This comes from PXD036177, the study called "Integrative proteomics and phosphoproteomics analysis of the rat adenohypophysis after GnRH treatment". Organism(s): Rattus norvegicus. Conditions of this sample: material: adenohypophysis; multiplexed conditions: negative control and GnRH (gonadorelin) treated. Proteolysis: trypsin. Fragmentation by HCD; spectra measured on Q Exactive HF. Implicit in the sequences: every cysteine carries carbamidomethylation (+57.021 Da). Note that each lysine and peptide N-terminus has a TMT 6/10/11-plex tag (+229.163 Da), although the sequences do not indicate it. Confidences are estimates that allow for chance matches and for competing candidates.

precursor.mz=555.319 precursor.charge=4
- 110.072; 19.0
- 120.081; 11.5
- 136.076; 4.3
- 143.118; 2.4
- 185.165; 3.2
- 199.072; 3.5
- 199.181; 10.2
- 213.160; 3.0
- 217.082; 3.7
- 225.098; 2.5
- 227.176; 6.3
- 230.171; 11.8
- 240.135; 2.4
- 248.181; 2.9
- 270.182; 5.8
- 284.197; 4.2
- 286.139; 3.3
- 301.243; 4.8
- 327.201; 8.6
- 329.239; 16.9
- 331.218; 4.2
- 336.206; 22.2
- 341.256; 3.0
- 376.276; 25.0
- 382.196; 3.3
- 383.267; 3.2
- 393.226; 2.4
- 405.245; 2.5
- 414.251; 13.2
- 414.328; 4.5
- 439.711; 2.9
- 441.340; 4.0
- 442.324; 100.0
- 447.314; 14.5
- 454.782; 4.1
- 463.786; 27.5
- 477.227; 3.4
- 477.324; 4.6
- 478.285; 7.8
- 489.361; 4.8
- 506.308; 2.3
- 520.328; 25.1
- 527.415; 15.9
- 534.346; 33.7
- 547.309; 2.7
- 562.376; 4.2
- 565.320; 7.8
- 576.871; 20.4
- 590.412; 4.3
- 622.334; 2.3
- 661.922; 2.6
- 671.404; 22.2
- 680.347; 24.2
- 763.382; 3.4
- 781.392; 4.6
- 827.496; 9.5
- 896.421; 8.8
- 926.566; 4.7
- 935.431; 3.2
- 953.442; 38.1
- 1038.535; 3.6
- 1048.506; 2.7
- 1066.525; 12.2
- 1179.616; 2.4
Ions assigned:
376.28 → y1 +K
447.31 → y2 +A
534.35 → y3 +S
671.40 → y4 +H
336.21 → y4++
827.50 → y6 +GV
414.25 → y6++
926.57 → y7 +V
463.79 → y7++
520.33 → y8++ +I
576.87 → y9++ +L
661.92 → y11++ +GL
331.22 → b1 +T
478.29 → b2 +F
565.32 → b3 +S
680.35 → b4 +D
781.39 → b5 +T
896.42 → b6 +D
953.44 → b7 +G
1066.53 → b8 +L
1179.62 → b9 +L
327.20 → y4-H2O++
405.25 → y6-H2O++
454.78 → y7-H2O++
547.31 → b3-H2O
763.38 → b5-H2O
935.43 → b7-H2O
1038.54 → a8
185.17 → internal IV-CO
199.07 → internal DT-H2O
199.18 → internal LL-CO
213.16 → internal IV
217.08 → internal DT
225.10 → internal HS
227.18 → internal LL
270.18 → internal IVG
284.20 → internal GLL
286.14 → internal DGL
383.27 → internal LIVG
393.23 → internal VGVH
110.07 → Imm-H
120.08 → Imm-F
230.17 → cleaved tag
Peptide: TFSDTDGLLIVGVHSAK
How sure: firm
Calculated monoisotopic mass: 2217.2411 Da; Bonds covered: 15 of 16; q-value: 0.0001; From protein: NHL repeat containing 2 (Nhlrc2, A0ABK0M4I3); Protein positions: 106-122; Residues the ladder does not order: G12-V13